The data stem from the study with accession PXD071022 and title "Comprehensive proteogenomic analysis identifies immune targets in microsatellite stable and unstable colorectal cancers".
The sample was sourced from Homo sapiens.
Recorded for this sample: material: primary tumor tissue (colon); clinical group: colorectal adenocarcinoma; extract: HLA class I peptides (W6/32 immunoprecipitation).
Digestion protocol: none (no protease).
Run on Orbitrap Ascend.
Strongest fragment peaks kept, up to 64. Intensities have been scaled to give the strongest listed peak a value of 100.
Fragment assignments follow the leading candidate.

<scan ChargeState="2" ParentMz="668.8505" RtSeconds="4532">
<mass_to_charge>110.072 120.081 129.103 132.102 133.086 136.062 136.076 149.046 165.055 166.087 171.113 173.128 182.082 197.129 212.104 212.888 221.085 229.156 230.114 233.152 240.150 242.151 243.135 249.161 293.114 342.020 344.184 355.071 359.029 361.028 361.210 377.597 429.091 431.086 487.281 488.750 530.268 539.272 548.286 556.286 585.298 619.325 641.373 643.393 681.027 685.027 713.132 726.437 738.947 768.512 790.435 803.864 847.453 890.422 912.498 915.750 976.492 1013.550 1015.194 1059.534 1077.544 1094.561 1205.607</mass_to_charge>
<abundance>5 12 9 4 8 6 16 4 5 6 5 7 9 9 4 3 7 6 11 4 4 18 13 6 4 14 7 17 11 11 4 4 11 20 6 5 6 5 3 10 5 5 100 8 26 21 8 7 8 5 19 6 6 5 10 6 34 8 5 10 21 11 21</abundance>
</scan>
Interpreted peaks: 132.102 -> y1+, 136.076 -> immonium Y, 242.151 -> y2-H2O+, 243.135 -> y2-NH3+, 344.184 -> y3-NH3+, 361.210 -> y3+, 488.750 -> b8++, 530.268 -> b9-H2O++, 539.272 -> b9++, 643.393 -> b5+, 726.437 -> b6-CH4SO+, 790.435 -> b6+, 847.453 -> b7+, 912.498 -> b8-CH4SO+, 976.492 -> b8+, 1013.550 -> b9-CH4SO+, 1059.534 -> b9-H2O+, 1077.544 -> b9+, 1205.607 -> b10+
Sequences that fit: {"LPRYLM(ox)GETQL": "99%"}
Modified residues: oxidation on M6 | Elemental formula: C59H97N15O18S | Calculated mass: 1335.6857 Da | Precursor error: +0.6 ppm | Matched intensity: 33% | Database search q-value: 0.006 | Protein match: rRNA-processing protein UTP23 homolog (UTP23, Q9BRU9) | Residues: 49-59 | Species: Homo sapiens